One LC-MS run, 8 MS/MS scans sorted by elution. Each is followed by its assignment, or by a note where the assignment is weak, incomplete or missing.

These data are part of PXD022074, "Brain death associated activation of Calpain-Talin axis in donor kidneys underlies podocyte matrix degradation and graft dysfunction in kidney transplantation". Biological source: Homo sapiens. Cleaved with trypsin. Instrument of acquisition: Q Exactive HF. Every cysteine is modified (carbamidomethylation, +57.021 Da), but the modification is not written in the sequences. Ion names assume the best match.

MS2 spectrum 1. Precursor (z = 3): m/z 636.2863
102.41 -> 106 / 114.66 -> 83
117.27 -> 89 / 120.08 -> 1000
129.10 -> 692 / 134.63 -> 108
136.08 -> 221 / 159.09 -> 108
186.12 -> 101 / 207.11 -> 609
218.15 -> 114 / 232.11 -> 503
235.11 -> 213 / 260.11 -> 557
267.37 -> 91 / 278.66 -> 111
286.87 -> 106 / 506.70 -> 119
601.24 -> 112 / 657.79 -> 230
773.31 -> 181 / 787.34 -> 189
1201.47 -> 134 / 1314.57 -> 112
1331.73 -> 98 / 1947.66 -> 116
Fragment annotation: -
Hits: unknown

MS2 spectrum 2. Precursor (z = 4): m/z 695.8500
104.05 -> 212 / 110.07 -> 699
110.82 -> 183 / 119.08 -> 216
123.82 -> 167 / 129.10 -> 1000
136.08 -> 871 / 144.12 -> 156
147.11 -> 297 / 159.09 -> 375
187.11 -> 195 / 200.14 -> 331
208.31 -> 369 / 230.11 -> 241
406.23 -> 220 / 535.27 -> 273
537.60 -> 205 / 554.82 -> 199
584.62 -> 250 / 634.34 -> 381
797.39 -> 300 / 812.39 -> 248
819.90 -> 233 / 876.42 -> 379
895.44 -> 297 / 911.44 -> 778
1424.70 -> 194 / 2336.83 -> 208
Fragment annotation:
| m/z | ion |
|---|---|
| 147.11 | y1 |
| 406.23 | y4 |
| 535.27 | y5 |
| 634.34 | y6 |
| 797.39 | y7 |
| 911.44 | y8 |
| 819.90 | y14²⁺ |
| 129.10 | y1-H2O |
| 876.42 | b15-H2O²⁺ |
| 200.14 | a2 |
| 187.11 | internal VS |
| 136.08 | imm(Y) |
| 159.09 | imm(W) |
Hits:
  QVSVEEAKNRAEQWNVNYVETSAK picked at isotope +1	80%

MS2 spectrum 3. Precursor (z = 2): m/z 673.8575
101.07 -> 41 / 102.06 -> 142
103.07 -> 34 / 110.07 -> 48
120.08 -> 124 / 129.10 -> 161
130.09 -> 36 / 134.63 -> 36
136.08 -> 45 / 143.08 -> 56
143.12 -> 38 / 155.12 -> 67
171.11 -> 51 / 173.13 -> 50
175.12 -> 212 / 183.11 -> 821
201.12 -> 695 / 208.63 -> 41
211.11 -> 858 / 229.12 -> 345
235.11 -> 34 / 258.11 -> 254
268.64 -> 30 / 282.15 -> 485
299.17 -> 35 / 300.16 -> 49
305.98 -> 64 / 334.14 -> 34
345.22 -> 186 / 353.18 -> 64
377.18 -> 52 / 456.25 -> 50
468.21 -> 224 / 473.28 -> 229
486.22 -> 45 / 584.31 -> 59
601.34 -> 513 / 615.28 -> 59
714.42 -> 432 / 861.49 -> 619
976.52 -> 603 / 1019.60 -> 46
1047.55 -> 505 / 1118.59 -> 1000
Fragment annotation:
| m/z | ion |
|---|---|
| 175.12 | y1 |
| 345.22 | y3 |
| 473.28 | y4 |
| 601.34 | y5 |
| 714.42 | y6 |
| 861.49 | y7 |
| 976.52 | y8 |
| 1047.55 | y9 |
| 1118.59 | y10 |
| 229.12 | b2 |
| 300.16 | b3 |
| 486.22 | b5 |
| 584.31 | y5-NH3 |
| 211.11 | b2-H2O |
| 282.15 | b3-H2O |
| 353.18 | b4-H2O |
| 468.21 | b5-H2O |
| 615.28 | b6-H2O |
| 102.06 | a1 |
| 201.12 | a2 |
| 143.08 | internal AA |
| 143.12 | internal VA-CO |
| 171.11 | internal VA |
| 258.11 | internal AAD |
| 334.14 | internal ADF |
| 101.07 | imm(Q) |
| 120.08 | imm(F) |
Hits:
  [+42.0106]-SVAADFIQQGIR	55%

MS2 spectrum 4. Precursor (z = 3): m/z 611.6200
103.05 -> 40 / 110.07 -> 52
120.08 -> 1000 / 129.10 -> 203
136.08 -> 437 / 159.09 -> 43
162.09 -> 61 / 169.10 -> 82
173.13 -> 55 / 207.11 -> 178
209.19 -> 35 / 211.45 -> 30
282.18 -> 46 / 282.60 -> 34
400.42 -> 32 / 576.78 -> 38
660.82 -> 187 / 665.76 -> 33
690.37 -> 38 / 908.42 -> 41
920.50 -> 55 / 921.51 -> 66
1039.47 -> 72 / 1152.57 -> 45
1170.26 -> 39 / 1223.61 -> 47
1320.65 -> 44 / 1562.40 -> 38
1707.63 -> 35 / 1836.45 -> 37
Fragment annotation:
| m/z | ion |
|---|---|
| 908.42 | y7 |
| 1152.57 | y9 |
| 576.78 | y9²⁺ |
| 1223.61 | y10 |
| 1320.65 | y11 |
| 660.82 | y11²⁺ |
| 1039.47 | b10 |
| 129.10 | y1-H2O |
| 207.11 | a2 |
| 169.10 | internal PA |
| 282.18 | internal PAL |
| 120.08 | imm(F) |
| 136.08 | imm(Y) |
Hits:
  FSGGYPALMDCMNKLK picked at isotope +1	90%
Calculated monoisotopic mass: 1830.8467 Da; Intensity explained: 77%; Protein's organism: Homo sapiens

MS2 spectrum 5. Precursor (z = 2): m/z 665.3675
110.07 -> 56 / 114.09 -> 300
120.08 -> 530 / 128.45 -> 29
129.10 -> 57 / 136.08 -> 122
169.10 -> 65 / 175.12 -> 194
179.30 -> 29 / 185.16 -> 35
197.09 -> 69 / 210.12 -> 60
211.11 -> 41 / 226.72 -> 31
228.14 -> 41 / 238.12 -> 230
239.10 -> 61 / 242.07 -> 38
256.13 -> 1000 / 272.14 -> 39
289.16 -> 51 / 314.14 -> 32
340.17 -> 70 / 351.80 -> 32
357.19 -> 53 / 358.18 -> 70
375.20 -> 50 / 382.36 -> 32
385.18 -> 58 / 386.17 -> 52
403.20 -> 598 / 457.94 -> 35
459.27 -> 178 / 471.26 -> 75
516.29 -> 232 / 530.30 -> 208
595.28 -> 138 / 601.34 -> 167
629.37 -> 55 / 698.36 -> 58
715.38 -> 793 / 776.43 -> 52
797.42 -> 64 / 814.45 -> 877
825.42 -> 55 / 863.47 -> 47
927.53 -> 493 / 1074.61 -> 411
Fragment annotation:
| m/z | ion |
|---|---|
| 175.12 | y1 |
| 289.16 | y2 |
| 459.27 | y4 |
| 530.30 | y5 |
| 601.34 | y6 |
| 715.38 | y7 |
| 814.45 | y8 |
| 927.53 | y9 |
| 1074.61 | y10 |
| 256.13 | b2 |
| 403.20 | b3 |
| 272.14 | y2-NH3 |
| 698.36 | y7-NH3 |
| 797.42 | y8-NH3 |
| 238.12 | b2-H2O |
| 239.10 | b2-NH3 |
| 385.18 | b3-H2O |
| 386.17 | b3-NH3 |
| 114.09 | a1 |
| 228.14 | a2 |
| 375.20 | a3 |
| 314.14 | internal NAAG |
| 120.08 | imm(F) |
Hits:
  [+42.0106]-VNFLVNAAGINR	60%

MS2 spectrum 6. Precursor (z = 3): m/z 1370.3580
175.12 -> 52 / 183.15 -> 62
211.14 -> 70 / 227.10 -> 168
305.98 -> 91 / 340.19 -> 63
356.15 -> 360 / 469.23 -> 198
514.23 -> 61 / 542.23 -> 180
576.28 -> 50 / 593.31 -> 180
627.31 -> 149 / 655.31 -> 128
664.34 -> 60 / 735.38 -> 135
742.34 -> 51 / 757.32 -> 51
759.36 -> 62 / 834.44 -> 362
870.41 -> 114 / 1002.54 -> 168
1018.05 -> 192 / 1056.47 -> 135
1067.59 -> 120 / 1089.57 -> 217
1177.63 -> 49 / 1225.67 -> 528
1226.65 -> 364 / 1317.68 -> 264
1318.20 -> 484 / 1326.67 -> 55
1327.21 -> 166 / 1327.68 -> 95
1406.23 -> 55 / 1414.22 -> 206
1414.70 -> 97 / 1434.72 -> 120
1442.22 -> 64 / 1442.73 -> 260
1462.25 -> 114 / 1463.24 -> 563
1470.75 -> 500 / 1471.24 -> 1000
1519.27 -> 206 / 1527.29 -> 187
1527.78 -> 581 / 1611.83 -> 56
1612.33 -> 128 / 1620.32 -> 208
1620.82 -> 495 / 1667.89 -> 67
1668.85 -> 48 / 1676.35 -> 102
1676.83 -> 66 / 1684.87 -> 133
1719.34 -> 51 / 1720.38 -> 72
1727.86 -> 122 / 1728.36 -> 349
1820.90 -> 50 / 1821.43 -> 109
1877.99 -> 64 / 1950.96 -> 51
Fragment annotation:
| m/z | ion |
|---|---|
| 175.12 | y1 |
| 593.31 | y5 |
| 664.34 | y6 |
| 735.38 | y7 |
| 834.44 | y8 |
| 1002.54 | y10 |
| 1089.57 | y11 |
| 1667.89 | y17 |
| 1877.99 | y19 |
| 1225.67 | y24²⁺ |
| 1442.22 | y28²⁺ |
| 1470.75 | y29²⁺ |
| 1527.29 | y30²⁺ |
| 1620.32 | y31²⁺ |
| 1727.86 | y33²⁺ |
| 1820.90 | y34²⁺ |
| 211.14 | b2 |
| 340.19 | b3 |
| 469.23 | b4 |
| 655.31 | b5 |
| 742.34 | b6 |
| 870.41 | b7 |
| 1056.47 | b8 |
| 576.28 | y5-NH3 |
| 1317.68 | y25-H2O²⁺ |
| 1318.20 | y25-NH3²⁺ |
| 1462.25 | y29-NH3²⁺ |
| 1611.83 | y31-NH3²⁺ |
| 1719.34 | y33-NH3²⁺ |
| 183.15 | a2 |
| 627.31 | a5 |
| 227.10 | internal PE |
| 356.15 | internal PEE |
| 542.23 | internal PEEW |
| 757.32 | internal PEEWSQ |
| 1471.24 | y29²⁺ M+1 |
| 1527.78 | y30²⁺ M+1 |
| 1612.33 | y31-NH3²⁺ M+1 |
| 1620.82 | y31²⁺ M+1 |
| 1728.36 | y33²⁺ M+1 |
Hits:
  LPEEWSQWLGGSSW[+15.9949]PGYVRPLPPAAIESPAVAAPAYSR	70%

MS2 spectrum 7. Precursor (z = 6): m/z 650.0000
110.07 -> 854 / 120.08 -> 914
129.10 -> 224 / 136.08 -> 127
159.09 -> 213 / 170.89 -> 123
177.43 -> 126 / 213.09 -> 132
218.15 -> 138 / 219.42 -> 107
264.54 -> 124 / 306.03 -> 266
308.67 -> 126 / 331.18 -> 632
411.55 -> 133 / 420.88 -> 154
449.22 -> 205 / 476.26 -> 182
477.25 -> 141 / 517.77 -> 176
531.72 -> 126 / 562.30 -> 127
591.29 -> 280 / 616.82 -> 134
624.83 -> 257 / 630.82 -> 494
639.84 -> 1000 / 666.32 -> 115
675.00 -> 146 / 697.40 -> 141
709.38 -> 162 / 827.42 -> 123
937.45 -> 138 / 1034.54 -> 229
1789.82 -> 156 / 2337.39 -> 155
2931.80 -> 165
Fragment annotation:
| m/z | ion |
|---|---|
| 218.15 | y2 |
| 449.22 | y4 |
| 562.30 | y5 |
| 709.38 | y6 |
| 1034.54 | y9 |
| 517.77 | y9²⁺ |
| 630.82 | b10²⁺ |
| 420.88 | b10³⁺ |
| 129.10 | y1-H2O |
| 591.29 | internal PEVQH |
| 110.07 | imm(H) |
| 120.08 | imm(F) |
Hits:
  HKEFFSLFSHIVLGDDPEVQHGKPDPDIFLACAK picked at isotope +1	60%

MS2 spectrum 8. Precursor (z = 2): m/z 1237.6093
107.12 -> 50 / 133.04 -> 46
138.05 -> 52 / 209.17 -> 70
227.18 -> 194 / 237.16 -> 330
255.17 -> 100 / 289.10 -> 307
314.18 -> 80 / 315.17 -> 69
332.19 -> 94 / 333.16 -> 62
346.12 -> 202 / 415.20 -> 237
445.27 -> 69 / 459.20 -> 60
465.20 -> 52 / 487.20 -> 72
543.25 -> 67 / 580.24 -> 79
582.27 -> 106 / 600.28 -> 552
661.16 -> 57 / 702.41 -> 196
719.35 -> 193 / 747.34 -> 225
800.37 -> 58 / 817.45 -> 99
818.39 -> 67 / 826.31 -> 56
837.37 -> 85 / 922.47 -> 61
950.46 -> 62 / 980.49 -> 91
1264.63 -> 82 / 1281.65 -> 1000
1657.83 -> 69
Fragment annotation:
| m/z | ion |
|---|---|
| 332.19 | y3 |
| 445.27 | y4 |
| 702.41 | y7 |
| 817.45 | y8 |
| 980.49 | y9 |
| 1281.65 | y12 |
| 255.17 | b2 |
| 415.20 | b3 |
| 543.25 | b4 |
| 600.28 | b5 |
| 747.34 | b6 |
| 818.39 | b7 |
| 314.18 | y3-H2O |
| 315.17 | y3-NH3 |
| 1264.63 | y12-NH3 |
| 237.16 | b2-H2O |
| 582.27 | b5-H2O |
| 800.37 | b7-H2O |
| 227.18 | a2 |
| 719.35 | a6 |
| 289.10 | internal CQ |
| 333.16 | internal QGF |
| 346.12 | internal CQG |
| 459.20 | internal LCQG |
| 580.24 | internal PGFYD |
| 133.04 | imm(C(cam)) |
Hits:
  [+42.0106]-VLCQGFAFDIPGFYDSGLLQGK	90%
Calculated monoisotopic mass: 2473.1988 Da; Intensity explained: 87%; Protein's organism: Homo sapiens